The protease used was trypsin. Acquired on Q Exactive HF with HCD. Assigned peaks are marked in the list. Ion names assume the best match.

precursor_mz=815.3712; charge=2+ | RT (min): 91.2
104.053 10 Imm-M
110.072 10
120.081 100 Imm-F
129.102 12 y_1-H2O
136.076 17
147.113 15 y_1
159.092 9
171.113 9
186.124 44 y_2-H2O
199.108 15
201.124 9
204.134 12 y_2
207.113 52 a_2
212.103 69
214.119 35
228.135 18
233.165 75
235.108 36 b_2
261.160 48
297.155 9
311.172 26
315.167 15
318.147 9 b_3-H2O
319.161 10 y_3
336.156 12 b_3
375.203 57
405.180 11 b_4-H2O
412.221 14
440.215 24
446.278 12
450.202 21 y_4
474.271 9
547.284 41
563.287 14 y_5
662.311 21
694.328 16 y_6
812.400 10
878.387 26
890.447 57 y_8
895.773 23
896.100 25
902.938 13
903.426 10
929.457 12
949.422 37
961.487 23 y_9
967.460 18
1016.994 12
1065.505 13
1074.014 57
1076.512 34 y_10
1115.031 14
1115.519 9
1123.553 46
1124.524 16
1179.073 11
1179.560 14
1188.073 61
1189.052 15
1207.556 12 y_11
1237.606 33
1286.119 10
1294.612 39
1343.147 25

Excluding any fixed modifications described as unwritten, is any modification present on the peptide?
Yes, the peptide carries deamidation on N13.

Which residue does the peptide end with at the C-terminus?
It is lysine (K).

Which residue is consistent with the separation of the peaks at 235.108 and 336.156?
Observed 101.048, residue mass 101.048, matched to threonine (T).

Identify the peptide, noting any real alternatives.
SFTSMDAPVMIMN[+0.9840]GK
Certainty: 98%

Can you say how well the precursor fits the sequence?
Since the calculated m/z is 815.3697, the error works out to +1.8 ppm.

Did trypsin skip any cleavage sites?
None.

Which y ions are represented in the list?
y1, y2, y3, y4, y5, y6, y8, y9, y10 and y11.